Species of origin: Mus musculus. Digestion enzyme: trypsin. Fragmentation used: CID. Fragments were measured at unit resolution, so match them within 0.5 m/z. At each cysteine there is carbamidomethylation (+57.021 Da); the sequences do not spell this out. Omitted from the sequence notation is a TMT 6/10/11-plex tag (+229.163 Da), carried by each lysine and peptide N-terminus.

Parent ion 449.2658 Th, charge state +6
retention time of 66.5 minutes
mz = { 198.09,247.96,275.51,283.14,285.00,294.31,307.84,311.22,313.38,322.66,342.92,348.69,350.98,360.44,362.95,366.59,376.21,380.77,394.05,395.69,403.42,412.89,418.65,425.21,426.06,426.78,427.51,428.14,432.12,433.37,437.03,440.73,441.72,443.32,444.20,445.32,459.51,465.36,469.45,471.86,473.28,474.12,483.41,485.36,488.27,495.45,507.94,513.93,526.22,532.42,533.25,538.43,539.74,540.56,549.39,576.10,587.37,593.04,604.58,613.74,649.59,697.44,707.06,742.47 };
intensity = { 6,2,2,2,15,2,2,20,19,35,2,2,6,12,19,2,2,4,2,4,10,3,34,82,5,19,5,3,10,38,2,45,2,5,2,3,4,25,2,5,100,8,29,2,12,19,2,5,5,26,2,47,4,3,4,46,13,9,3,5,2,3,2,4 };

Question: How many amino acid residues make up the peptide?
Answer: 17 amino acid residues.

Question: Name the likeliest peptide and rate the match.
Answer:
1) KHQLLEADISAHEDRLK (prob. 99%)

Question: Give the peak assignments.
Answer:
b(2)++: 362.95
y(1): 376.21
b(3)++: 426.78
y(9)+++: 433.37
b(8)+++: 465.36
b(4)++: 483.41
y(11)+++: 495.45
b(10)+++ or y(12)-H2O+++: 532.42
y(12)+++: 538.43
y(13)+++: 576.10
b(1): 587.37
y(8)++: 593.04
b(8)++: 697.44
y(10)++: 707.06

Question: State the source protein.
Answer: Spectrin alpha chain, non-erythrocytic 1 (Sptan1, P16546), residues 1699 to 1715.

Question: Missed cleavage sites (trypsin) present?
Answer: 2 left uncut: after K1 and R15.

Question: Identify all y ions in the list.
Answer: y1, y8, y9, y10, y11, y12 and y13.